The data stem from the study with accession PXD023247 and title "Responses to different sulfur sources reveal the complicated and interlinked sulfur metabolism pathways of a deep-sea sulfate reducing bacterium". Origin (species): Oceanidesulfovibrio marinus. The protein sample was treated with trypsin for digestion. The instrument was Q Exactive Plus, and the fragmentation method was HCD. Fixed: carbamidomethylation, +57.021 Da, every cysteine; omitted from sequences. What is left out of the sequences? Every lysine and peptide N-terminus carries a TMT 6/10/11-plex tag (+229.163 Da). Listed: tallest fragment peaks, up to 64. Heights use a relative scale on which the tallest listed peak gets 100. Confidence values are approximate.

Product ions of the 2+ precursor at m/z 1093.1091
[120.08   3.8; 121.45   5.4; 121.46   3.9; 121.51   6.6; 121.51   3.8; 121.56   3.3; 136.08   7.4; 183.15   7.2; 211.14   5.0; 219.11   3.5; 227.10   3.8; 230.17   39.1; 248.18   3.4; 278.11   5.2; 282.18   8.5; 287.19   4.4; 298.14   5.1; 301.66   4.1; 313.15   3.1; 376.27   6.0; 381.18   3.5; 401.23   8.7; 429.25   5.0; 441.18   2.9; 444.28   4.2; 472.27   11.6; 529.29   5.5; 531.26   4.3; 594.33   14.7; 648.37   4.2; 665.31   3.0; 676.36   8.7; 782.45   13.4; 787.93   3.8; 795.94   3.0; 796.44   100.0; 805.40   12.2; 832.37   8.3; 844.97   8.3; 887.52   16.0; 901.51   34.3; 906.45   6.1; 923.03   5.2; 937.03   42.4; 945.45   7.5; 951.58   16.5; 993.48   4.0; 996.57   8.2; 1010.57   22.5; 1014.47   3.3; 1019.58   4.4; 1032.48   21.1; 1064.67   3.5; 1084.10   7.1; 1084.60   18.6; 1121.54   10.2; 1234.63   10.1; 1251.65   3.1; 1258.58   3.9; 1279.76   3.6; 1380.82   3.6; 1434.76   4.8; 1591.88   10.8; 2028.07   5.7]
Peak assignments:
313.15 → y2+ +FF
594.33 → y5+ +PIA
951.58 → y6+ +K
1064.67 → y7+ +I
1279.76 → y9+ +SQ
1380.82 → y10+ +T
287.19 → b1+ +G
401.23 → b2+ +N
472.27 → b3+ +A
529.29 → b4+ +G
676.36 → b5+ +F
805.40 → b6+ +E
906.45 → b7+ +T
993.48 → b8+ +S
1121.54 → b9+ +Q
1234.63 → b10+ +I
1591.88 → b11+ +K
796.44 → b11++
844.97 → b12++ +P
901.51 → b13++ +I
937.03 → b14++ +A
1010.57 → b15++ +F
787.93 → b11-NH3++
444.28 → a3+
648.37 → a5+
1084.10 → precursor-H2O++
1084.60 → precursor-NH3++
183.15 → internal-PI-CO
211.14 → internal-PI
219.11 → internal-AF
282.18 → internal-PIA
429.25 → internal-PIAF
120.08 → F immonium
230.17 → whole tag
Shortlist:
- GNAGFETSQIKPIAFF, probability 99%
Modified residues: only the fixed ones
Molecular formula: C97[13C]8H159N21[15N]2O27
Theoretical neutral mass: 2184.1985 Da
Precursor mass error: +2.4 ppm
Explained intensity: 72%
Bonds covered: 15 of 15
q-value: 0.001
Taxon: Oceanidesulfovibrio marinus
Neutral mass: 2184.204 Da
Termini: one end was not made by the enzyme